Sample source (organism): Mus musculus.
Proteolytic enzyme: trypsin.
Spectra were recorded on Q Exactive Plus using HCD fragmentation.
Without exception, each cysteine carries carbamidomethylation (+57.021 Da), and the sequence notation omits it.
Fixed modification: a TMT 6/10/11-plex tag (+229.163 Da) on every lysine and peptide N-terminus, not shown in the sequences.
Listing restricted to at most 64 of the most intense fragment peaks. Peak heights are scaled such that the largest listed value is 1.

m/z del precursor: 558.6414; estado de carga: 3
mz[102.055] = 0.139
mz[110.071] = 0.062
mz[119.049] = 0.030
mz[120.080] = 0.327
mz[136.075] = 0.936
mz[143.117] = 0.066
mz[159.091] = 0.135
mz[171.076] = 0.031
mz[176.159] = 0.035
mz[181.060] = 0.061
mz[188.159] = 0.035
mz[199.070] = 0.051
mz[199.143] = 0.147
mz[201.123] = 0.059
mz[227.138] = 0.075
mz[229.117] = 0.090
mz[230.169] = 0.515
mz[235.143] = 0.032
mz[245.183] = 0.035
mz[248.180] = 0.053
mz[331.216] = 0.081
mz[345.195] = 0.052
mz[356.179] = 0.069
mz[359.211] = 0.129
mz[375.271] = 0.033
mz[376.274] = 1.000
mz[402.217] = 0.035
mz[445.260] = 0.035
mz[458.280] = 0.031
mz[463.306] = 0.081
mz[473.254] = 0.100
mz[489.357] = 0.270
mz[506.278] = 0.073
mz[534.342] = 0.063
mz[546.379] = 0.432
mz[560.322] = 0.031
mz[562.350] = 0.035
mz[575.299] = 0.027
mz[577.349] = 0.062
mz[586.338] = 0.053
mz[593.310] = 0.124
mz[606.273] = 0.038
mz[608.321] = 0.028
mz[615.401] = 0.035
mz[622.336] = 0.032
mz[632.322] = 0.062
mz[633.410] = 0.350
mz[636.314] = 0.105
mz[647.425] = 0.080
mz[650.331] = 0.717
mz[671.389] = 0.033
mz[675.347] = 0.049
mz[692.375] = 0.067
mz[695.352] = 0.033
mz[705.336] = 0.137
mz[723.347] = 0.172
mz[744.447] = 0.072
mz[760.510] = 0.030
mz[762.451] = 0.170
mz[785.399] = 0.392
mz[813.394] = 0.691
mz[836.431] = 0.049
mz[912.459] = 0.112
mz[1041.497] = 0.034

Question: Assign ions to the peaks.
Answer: 102.06 imm E; 120.08 imm F; 136.08 imm Y; 201.12 internal-VE-CO; 229.12 internal-VE; 230.17 cleaved tag; 245.18 y2++; 331.22 a1+; 359.21 b1+; 376.27 y1+; 489.36 y2+; 506.28 b2+; 546.38 y3+; 575.30 b3-H2O+; 593.31 b3+; 615.40 y4-H2O+; 622.34 a4+; 632.32 b4-H2O+; 633.41 y4+; 650.33 b4+; 744.45 y5-H2O+; 762.45 y5+; 785.40 a5+; 813.39 b5+; 912.46 b6+; 1041.50 b7+

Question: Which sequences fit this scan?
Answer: EFSGYVESGLK
Chance of being right: 0.99

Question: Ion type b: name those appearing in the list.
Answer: b1, b2, b3, b4, b5, b6 and b7.

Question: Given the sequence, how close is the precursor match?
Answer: The calculated m/z comes out at 558.6432, for an error of -3.2 ppm.